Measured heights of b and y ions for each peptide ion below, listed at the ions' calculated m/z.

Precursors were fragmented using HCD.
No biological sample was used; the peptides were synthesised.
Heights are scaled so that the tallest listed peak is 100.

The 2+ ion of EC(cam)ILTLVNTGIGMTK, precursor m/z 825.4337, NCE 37
147.113 19 y1
248.160 27 y2
290.081 100 b2
379.201 14 y3
403.165 28 b3
436.222 55 y4
606.328 32 y6
707.376 23 y7
821.419 26 y8
920.487 23 y9
1033.571 13 y10
1134.619 25 y11

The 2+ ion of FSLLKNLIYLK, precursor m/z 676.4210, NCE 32
147.113 100 y1
235.108 44 b2
260.197 56 y2
348.192 28 b3
423.260 40 y3
446.287 7 y7²⁺
461.276 17 b4
502.829 11 y8²⁺
536.344 11 y4
559.371 25 y9²⁺
602.887 49 y10²⁺
703.414 10 b6
763.471 38 y6
816.498 17 b7
891.566 43 y7
929.582 23 b8
1004.650 26 y8
1092.645 20 b9
1205.729 12 b10

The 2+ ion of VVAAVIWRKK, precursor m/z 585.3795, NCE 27
147.113 19 y1
199.144 46 b2
270.181 31 b3
275.208 6 y2
341.218 37 b4
415.274 11 y6²⁺
431.309 9 y3
440.287 17 b5
450.793 18 y7²⁺
486.311 78 y8²⁺
535.845 32 y9²⁺
617.388 33 y4
730.472 61 y5
829.541 43 y6
895.551 7 b8
900.578 30 y7
971.615 100 y8
1023.646 13 b9
1070.683 4 y9

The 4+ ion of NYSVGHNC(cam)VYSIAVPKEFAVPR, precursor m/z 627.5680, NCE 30
175.119 13 y1
278.114 30 b2
365.146 5 b3
371.240 8 y3
423.745 5 y7²⁺
442.277 7 y4
472.272 87 y8²⁺
521.806 15 y9²⁺
557.324 26 y10²⁺
589.346 17 y5
613.866 19 y11²⁺
657.382 49 y12²⁺
663.012 10 y17³⁺
682.019 33 y18³⁺
715.042 14 y19³⁺
718.388 27 y6
738.914 38 y13²⁺
744.053 100 y20³⁺
788.448 9 y14²⁺
798.407 15 y21³⁺
846.483 8 y7
868.464 10 y15²⁺
925.485 12 y16²⁺
943.536 93 y8
1022.525 6 y18²⁺
1042.604 12 y9
1113.641 12 y10

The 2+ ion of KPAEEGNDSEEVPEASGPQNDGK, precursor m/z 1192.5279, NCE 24
204.134 8 y2
226.155 7 b2
658.315 11 y6
715.337 16 y7
802.369 22 y8
841.369 24 b8
873.406 12 y9
1079.954 21 y21²⁺
1090.964 24 b21²⁺
1099.501 100 y11
1128.480 11 y22²⁺
1186.486 14 b11
1198.570 10 y12
1285.554 86 b12
1543.687 16 y15
1582.687 8 b15
1669.719 9 b16
1829.778 9 y18

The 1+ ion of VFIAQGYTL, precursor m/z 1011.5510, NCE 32
233.150 11 y2
247.144 100 b2
360.228 62 b3
396.213 3 y3
431.265 25 b4
453.234 3 y4
559.324 9 b5
581.293 10 y5
616.345 14 b6
652.330 7 y6
765.414 1 y7
779.409 3 b7
880.456 1 b8

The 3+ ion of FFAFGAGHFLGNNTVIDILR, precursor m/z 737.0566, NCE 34
175.119 26 y1
288.203 15 y2
295.144 100 b2
366.181 41 b3
401.287 46 y3
513.250 13 b4
516.314 26 y4
629.398 63 y5
641.308 2 b6
728.466 35 y6
756.420 14 y13²⁺
784.931 6 y14²⁺
829.514 17 y7
835.389 8 b8
848.960 20 y16²⁺
922.494 17 y17²⁺
943.557 11 y8
958.013 36 y18²⁺
982.457 4 b9
1031.547 6 y19²⁺
1057.600 7 y9
1095.541 3 b10
1114.621 37 y10
1227.706 29 y11
1374.774 28 y12